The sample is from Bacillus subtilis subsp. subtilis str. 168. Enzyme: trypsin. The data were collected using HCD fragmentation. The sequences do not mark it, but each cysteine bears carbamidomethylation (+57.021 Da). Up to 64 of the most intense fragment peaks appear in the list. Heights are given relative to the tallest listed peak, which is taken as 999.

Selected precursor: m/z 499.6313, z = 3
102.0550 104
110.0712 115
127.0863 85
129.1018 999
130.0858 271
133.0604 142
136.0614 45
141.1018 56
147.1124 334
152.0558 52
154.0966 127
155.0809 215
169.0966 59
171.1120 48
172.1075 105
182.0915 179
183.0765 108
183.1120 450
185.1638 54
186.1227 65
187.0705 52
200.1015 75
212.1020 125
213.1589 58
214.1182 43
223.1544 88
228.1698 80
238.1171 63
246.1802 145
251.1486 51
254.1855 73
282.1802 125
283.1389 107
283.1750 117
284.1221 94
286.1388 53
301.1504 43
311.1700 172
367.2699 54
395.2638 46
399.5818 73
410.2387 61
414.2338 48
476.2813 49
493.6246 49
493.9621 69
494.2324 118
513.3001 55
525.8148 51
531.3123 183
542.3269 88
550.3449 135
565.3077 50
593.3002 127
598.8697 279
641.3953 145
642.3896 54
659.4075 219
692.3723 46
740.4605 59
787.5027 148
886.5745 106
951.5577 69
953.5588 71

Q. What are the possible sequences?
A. QATPGGVVKKGEVVK [99%]

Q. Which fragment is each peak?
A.
  102.0550 imm E
  127.0863 int(PG-CO)
  129.1018 y1-H2O
  130.0858 y1-NH3
  147.1124 y1
  155.0809 int(PG)
  172.1075 a2
  182.0915 b2-H2O
  183.0765 b2-NH3
  186.1227 int(KG)
  187.0705 int(GE)
  200.1015 b2
  212.1020 int(PGG)
  214.1182 int(GGV)
  228.1698 y2-H2O
  246.1802 y2
  283.1389 b3-H2O
  284.1221 b3-NH3
  286.1388 int(GEV)
  301.1504 b3
  311.1700 int(PGGV)
  399.5818 y12+++
  410.2387 int(PGGVV)
  414.2338 int(KGEV)
  493.6246 parent-H2O+++
  493.9621 parent-H2O+++ M+1
  494.2324 b6-H2O
  513.3001 y5-H2O
  531.3123 y5
  550.3449 y11++
  593.3002 b7-H2O
  598.8697 y12++
  641.3953 y6-H2O
  659.4075 y6
  692.3723 b8-H2O
  787.5027 y7
  886.5745 y8